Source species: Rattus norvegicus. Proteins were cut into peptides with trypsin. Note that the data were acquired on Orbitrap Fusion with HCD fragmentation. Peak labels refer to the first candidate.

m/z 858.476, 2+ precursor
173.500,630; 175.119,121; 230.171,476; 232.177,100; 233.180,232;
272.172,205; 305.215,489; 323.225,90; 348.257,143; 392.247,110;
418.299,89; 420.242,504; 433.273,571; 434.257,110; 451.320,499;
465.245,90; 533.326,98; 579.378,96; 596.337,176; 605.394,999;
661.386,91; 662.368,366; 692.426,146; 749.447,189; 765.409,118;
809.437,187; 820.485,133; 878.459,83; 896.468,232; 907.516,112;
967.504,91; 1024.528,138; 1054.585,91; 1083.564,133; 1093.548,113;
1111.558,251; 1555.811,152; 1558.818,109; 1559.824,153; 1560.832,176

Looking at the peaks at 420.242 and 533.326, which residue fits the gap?
The peaks are 113.084 apart, matching leucine or isoleucine (L/I) with residue mass 113.084.

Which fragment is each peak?
y1 451.320
y3 605.394
y4 692.426
y5 749.447
y6 820.485
y7 907.516
y8 1054.585
b1 420.242
b2 533.326
b3 662.368
b4 809.437
b5 896.468
b6 967.504
b7 1024.528
b8 1111.558
b5-H2O 878.459
b8-H2O 1093.548
a1 392.247
a8 1083.564
intact tag 305.215

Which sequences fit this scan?
#1 [TMTpro]-DLEFSAGSPGK[TMTpro] | very high, 99%